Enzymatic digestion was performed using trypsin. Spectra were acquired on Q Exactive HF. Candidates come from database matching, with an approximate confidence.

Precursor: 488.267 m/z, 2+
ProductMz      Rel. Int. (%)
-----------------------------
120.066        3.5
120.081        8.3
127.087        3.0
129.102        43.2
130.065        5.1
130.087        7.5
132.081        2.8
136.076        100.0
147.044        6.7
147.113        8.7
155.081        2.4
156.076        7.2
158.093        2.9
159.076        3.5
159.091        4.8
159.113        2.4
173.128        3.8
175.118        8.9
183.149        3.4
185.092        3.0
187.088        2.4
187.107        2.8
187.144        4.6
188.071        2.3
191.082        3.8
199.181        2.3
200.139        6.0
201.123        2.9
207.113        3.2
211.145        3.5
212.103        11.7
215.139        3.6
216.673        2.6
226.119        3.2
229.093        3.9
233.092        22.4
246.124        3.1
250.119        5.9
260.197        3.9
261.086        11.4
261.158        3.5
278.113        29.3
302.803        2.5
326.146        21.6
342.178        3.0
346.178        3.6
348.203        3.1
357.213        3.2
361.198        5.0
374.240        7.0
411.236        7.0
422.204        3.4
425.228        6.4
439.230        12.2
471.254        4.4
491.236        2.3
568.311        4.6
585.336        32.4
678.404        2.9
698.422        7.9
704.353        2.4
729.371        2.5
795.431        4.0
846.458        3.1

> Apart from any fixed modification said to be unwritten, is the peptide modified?
Negative.

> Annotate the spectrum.
147.11 y1, 260.20 y2, 374.24 y3, 585.34 y5, 698.42 y6, 278.11 b2, 129.10 y1-H2O, 130.09 y1-NH3, 357.21 y3-NH3, 471.25 y4-NH3, 568.31 y5-NH3, 795.43 y7-NH3, 261.09 b2-NH3, 250.12 a2, 183.15 int(LP-CO), 211.15 int(LP), 212.10 int(PN), 229.09 int(NN), 326.15 int(PNN), 342.18 int(NNL), 439.23 int(NLPN), 136.08 imm. Y

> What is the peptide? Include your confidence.
YNLPNNLK (prob. 99%)

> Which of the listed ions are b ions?
b2.